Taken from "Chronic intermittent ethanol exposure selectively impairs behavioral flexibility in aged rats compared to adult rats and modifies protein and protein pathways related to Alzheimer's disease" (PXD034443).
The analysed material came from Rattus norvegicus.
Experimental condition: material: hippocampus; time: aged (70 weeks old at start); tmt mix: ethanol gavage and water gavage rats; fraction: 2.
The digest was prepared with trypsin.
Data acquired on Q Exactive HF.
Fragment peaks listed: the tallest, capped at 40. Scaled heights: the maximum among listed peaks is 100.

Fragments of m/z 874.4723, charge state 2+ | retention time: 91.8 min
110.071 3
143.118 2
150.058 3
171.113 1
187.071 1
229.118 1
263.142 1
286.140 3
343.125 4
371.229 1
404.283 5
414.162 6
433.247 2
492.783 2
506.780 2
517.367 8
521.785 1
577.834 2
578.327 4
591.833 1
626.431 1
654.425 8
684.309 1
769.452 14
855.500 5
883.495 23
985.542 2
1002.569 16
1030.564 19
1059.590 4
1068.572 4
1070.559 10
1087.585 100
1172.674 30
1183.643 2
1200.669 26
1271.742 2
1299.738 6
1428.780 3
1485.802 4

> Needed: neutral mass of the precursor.
In daltons, 1746.930, from (m/z − 1.00728) × 2.

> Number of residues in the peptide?
13 residues.

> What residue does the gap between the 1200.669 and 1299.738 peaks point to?
They sit 99.069 apart, and that matches valine (V) (residue mass 99.068).

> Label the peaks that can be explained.
imm(H) at 110.071 | int(GI-CO) at 143.118 | y1 at 150.058 | int(GI) at 171.113 | int(EG) at 187.071 | int(VE) at 229.118 | y2 at 263.142 | int(VEG) at 286.140 | b1 at 404.283 | b6-H2O^2 at 506.780 | b2 at 517.367 | b8-H2O^2 at 591.833 | a3 at 626.431 | b3 at 654.425 | b4 at 769.452 | a5 at 855.500 | b5 at 883.495 | a6 at 1002.569 | b6 at 1030.564 | a7 at 1059.590 | b7-NH3 at 1070.559 | b7 at 1087.585 | a8 at 1172.674 | b8-NH3 at 1183.643 | b8 at 1200.669 | a9 at 1271.742 | b9 at 1299.738 | b10 at 1428.780 | b11 at 1485.802

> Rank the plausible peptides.
[TMTpro]-VIHDNFGIVEGLM (confidence 99%)

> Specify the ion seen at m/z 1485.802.
mz=1485.802; ion=b11; description=the first 11 residues (VIHDNFGIVEG), charge 1+

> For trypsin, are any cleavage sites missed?
Zero missed sites.

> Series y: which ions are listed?
y1 and y2.